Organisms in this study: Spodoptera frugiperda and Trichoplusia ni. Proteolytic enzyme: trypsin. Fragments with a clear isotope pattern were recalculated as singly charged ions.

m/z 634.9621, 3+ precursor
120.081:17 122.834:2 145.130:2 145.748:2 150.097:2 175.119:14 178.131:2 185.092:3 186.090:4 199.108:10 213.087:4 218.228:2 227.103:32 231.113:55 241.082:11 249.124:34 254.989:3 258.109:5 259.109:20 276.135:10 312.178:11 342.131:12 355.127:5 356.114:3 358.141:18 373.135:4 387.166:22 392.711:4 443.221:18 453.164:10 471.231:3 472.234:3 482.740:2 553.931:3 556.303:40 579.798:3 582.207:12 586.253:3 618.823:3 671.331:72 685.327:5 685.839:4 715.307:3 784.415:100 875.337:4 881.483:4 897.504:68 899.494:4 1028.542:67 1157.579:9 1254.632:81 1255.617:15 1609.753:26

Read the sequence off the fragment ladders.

Precursor m/z = 634.9621, charge = 3+, neutral mass = 1901.864 Da.

Series: y; read from: C-terminus; start: water plus a proton (19.018):
y1 175.119: +156.101 = R
y2 312.178: +137.059 = H
y3 443.221: +131.043 = M
y4 556.303: +113.082 = L/I
y5 671.331: +115.028 = D
y6 784.415: +113.084 = L/I
y7 897.504: +113.089 = L/I
y8 1028.542: +131.038 = M
y9 1157.579: +129.037 = E
y10 1254.632: +97.053 = P
Going from the last y ion to the whole peptide (MH+): 648.24 = a gap, not read here

Result: [648.24 Da]PEMLLDLMHR, incomplete where a mass is shown. Leu and Ile weigh the same, so both are written L.

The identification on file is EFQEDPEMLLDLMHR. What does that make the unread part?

EFQED accounts for the 648.24 gap (calc. 648.239).
Total: 1901.865 Da calculated, 1901.864 Da from the precursor.

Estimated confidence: 0.99
Assigned peaks:
- 784.415: y6
- 1254.632: y10
- 671.331: y5
- 897.504: y7
- 1028.542: y8
- 556.303: y4
- 249.124: a2
- 227.103: internal-PE
- 1609.753: y13-NH3
- 387.166: b3-H2O
- 259.109: b2-H2O
- 443.221: y3
- 358.141: internal-PEM
- 120.081: Imm-F
- 175.119: y1
- 342.131: internal-EDP
- 312.178: y2
- 199.108: internal-PE-CO
- 276.135: internal-FQ
- 1157.579: y9
- 685.327: y11²⁺
- 258.109: internal-QE
- 355.127: internal-QED-H2O
- 373.135: internal-QED
- 392.711: y6²⁺
- 213.087: internal-DP
- 875.337: b7
- 471.231: internal-PEML
- 185.092: internal-DP-CO